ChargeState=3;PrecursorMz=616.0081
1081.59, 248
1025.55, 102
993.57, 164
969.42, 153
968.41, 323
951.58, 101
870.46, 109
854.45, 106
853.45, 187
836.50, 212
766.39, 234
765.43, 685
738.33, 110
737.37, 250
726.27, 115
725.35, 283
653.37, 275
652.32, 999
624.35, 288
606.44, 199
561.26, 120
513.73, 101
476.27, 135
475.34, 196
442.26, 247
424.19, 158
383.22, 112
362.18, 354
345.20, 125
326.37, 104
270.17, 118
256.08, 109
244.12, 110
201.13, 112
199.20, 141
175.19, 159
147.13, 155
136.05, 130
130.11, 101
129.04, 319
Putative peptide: RTPSPLILDQSYINTK (0.99)
Modifications: none; Share of listed intensity explained: 79%; Backbone bonds with an ion: 10 of 15; Observed mass: 1845.002 Da; Order taken from the database: R1-S4, S11-Y12, N14-T15
Marked peaks:
m/z 652.32: b6
m/z 765.43: b7
m/z 362.18: y3
m/z 968.41: y8
m/z 129.04: a1 or y1-H2O
m/z 624.35: a6
m/z 725.35: y6
m/z 653.37: b6 isotope
m/z 737.37: y13-H2O(2+) or a7
m/z 1081.59: y9
m/z 442.26: b4
m/z 766.39: b7 isotope
m/z 836.50: y15-H2O(2+) or y7-NH3
m/z 475.34: y4
m/z 853.45: y7
m/z 993.57: b9
m/z 424.19: b4-H2O
m/z 147.13: y1
m/z 969.42: y8 isotope
m/z 136.05: imm(Y)
m/z 345.20: y3-NH3
m/z 561.26: b10(2+)
m/z 270.17: b5(2+)
m/z 726.27: y6 isotope
m/z 383.22: b7(2+)
m/z 854.45: y7 isotope

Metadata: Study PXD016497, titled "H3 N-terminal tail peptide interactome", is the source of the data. Sample source (organism): Xenopus laevis. Streptavidin beads carrying biotinylated H3.3 tail peptides incubated with interphase or mitotic egg extracts, washed, on-bead trypsin/LysC digestion, C18 StageTip desalting; RSLCnano nanoLC coupled to an Orbitrap Fusion Tribrid; Sequest HF search (Proteome Discoverer). Protein digestion was performed with trypsin. Which fragmentation method? HCD. MS2 resolution: low (0.5 m/z tolerance).